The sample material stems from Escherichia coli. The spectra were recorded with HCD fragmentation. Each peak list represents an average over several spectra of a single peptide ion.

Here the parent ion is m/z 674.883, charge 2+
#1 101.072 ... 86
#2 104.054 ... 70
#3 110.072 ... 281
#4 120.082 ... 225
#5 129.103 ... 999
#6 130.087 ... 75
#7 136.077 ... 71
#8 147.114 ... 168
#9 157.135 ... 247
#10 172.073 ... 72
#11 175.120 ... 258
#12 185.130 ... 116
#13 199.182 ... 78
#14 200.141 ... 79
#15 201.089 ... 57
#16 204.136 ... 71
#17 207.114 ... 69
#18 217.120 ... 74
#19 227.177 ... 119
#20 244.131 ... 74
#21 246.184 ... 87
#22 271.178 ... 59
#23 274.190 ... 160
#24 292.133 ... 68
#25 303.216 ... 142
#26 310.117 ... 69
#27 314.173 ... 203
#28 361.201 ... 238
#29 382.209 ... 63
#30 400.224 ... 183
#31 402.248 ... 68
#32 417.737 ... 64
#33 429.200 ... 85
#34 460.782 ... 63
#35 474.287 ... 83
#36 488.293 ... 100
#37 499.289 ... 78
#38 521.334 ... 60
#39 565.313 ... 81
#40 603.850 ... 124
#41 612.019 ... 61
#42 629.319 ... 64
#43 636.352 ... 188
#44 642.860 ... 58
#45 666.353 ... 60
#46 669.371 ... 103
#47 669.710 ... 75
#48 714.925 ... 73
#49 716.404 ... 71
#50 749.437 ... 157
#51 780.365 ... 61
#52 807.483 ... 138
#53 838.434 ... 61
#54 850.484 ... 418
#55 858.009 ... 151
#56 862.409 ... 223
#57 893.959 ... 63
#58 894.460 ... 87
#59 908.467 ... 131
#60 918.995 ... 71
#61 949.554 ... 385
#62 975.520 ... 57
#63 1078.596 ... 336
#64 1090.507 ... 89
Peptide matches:
* AAKEVTLAYGGIR | 99%
Modifications: none
Chemical formula: C60H101N17O18
Bond coverage: 9 of 12
Order not shown by the fragments: G10-I12
Fragment assignments: 850.484 is y8, 949.554 is y9, 1078.596 is y10, 175.120 is y1, 636.352 is y6, 400.224 is b4, 749.437 is y7, 603.850 is y11++, 565.313 is y5, 499.289 is b5, 136.077 is imm(Y), 292.133 is internal AYG, 402.248 is y4, 382.209 is b4-H2O, 271.178 is b3